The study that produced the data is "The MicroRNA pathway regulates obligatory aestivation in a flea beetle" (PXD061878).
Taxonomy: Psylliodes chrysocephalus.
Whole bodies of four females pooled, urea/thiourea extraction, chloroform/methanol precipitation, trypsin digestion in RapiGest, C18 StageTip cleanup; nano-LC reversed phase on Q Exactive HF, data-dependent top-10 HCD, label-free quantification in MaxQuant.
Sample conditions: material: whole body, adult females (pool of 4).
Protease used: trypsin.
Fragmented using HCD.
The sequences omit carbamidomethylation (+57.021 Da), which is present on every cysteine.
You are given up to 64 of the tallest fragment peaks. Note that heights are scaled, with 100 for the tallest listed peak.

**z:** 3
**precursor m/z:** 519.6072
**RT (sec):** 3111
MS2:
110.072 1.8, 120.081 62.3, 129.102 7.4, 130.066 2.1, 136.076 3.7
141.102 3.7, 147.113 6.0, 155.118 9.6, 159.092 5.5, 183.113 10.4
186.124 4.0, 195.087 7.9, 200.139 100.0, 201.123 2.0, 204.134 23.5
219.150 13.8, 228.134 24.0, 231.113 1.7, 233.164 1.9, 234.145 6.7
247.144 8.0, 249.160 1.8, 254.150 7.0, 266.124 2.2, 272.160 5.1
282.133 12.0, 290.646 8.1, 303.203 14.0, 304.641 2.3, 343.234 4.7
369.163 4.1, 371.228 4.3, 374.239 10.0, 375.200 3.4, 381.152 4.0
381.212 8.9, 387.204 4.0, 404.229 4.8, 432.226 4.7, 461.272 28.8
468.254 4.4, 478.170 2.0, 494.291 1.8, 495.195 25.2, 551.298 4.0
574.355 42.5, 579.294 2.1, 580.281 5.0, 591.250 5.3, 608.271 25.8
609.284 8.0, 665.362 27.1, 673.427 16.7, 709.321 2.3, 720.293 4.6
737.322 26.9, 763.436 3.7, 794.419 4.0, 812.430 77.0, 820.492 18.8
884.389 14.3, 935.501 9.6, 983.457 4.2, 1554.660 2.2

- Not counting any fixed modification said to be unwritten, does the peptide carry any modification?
  The answer is no.

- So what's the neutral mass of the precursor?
  Computed: 1555.800 Da. Method: (m/z − 1.00728) × 3.

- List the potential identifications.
  GHADNLEFVLSAVGK (confidence 99%)

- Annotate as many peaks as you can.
  147.113	y_1
204.134	y_2
303.203	y_3
374.239	y_4
461.272	y_5
574.355	y_6
673.427	y_7
820.492	y_8
195.087	b_2
266.124	b_3
381.152	b_4
495.195	b_5
304.641	b_6^2
737.322	b_7
369.163	b_7^2
884.389	b_8
983.457	b_9
129.102	y_1-18
186.124	y_2-18
478.170	b_5-17
591.250	b_6-17
720.293	b_7-17
709.321	a_7
183.113	internal LS-18
201.123	internal LS
219.150	internal FV-28
247.144	internal FV
254.150	internal LSA-18
272.160	internal LSA
371.228	internal VLSA
110.072	imm H
120.081	imm F
Further peaks fit a co-eluting peptide: NIFGGGLFSK, charge 2, m/z 520.28; its peaks: b_2 228.134, y_2 234.145, b_3 375.200, y_3 381.212, b_4 432.226, y_7 665.362, y_8 812.430